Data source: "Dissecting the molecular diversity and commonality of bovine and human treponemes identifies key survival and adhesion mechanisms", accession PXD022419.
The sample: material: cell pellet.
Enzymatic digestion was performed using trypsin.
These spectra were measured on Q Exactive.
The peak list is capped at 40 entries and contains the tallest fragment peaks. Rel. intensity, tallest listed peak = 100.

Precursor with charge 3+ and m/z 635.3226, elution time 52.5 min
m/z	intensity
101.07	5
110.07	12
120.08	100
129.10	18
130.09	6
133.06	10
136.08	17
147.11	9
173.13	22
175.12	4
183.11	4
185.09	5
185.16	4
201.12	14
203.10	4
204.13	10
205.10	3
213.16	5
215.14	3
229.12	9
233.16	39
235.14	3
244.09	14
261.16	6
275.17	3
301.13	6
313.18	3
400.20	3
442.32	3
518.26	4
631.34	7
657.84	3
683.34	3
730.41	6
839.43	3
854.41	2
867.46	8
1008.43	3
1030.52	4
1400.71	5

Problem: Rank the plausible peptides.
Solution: FIDQSPSVYHVIENAGK
Assignment confidence: high, 99%

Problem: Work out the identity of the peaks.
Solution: 147.11 -> y(1); 204.13 -> y(2); 275.17 -> y(3); 518.26 -> y(5); 631.34 -> y(6); 730.41 -> y(7); 867.46 -> y(8); 1030.52 -> y(9); 1400.71 -> y(13); 261.16 -> b(2); 129.10 -> y(1)-H2O; 130.09 -> y(1)-NH3; 233.16 -> a(2); 185.09 -> internal-SP; 185.16 -> internal-VI-CO; 201.12 -> internal-ID-CO; 213.16 -> internal-VI; 229.12 -> internal-ID; 244.09 -> internal-DQ; 301.13 -> internal-YH; 400.20 -> internal-VYH; 101.07 -> imm(Q); 110.07 -> imm(H); 120.08 -> imm(F); 136.08 -> imm(Y)